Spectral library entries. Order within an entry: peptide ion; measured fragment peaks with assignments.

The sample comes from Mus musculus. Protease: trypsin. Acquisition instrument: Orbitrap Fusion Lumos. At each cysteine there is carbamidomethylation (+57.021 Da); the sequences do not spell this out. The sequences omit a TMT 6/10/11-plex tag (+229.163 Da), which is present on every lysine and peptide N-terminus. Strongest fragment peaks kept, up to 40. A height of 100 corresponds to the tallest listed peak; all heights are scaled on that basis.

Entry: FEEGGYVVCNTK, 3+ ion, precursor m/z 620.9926
[120.0810]=7 imm. F
[133.0433]=16 imm. C(cam)
[136.0759]=69 imm. Y
[159.0920]=6
[175.1192]=4
[230.1706]=54 intact tag
[248.1812]=8
[275.0811]=5 CN internal
[345.1978]=15
[349.2444]=4 a1
[358.6847]=4
[376.2765]=56 y1
[377.2395]=11 b1
[402.2558]=4
[430.2868]=7
[458.2820]=12
[459.3135]=6 y2-H2O
[470.7588]=6
[477.3243]=31 y2
[487.3087]=4
[506.2821]=17 b2
[573.3564]=4 y3-H2O
[574.3408]=11 y3-NH3
[591.3674]=40 y3
[593.3503]=4
[607.3306]=4 a3
[635.3248]=15 b3
[692.3464]=17 b4
[721.3734]=11 a5
[733.3879]=4 y4-H2O
[734.3734]=12 y4-NH3
[749.3682]=100 b5
[751.3980]=39 y4
[817.3902]=5
[833.4426]=4 y5-NH3
[850.4665]=15 y5
[884.4362]=63 a6
[912.4312]=90 b6
[983.5049]=7 a7
[1011.4999]=29 b7
Estimated probability: 99%

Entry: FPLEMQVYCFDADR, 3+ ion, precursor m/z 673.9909
[120.0811]=26 imm. F
[133.0433]=9 imm. C(cam)
[136.0760]=58 imm. Y
[158.0927]=6 y1-NH3
[175.1193]=43 y1
[181.0976]=14 y3++
[183.1496]=5 PL-CO internal
[211.1444]=6 PL internal
[223.6522]=6
[230.1707]=60 intact tag
[231.1467]=13
[243.0803]=5
[248.1813]=19
[260.1069]=11 MQ internal
[263.1397]=5 VY internal
[273.1198]=6 y2-NH3
[280.1121]=9
[324.1020]=9 YC internal
[349.2444]=12 a1
[359.2134]=5
[361.1839]=33 y3
[376.2767]=21
[377.2396]=68 b1
[423.1345]=10 CFD internal
[463.3084]=7
[472.2971]=6
[474.2925]=10 b2
[476.2108]=10 y4
[559.3817]=11 a3
[587.3763]=36 b3
[610.3777]=5
[623.2795]=14 y5
[688.4243]=17 a4
[716.4194]=100 b4
[783.3102]=24 y6
[847.4600]=18 b5
[864.4871]=6
[946.3738]=29 y7
[975.5175]=17 b6
[1045.4409]=10 y8
Estimated probability: 99%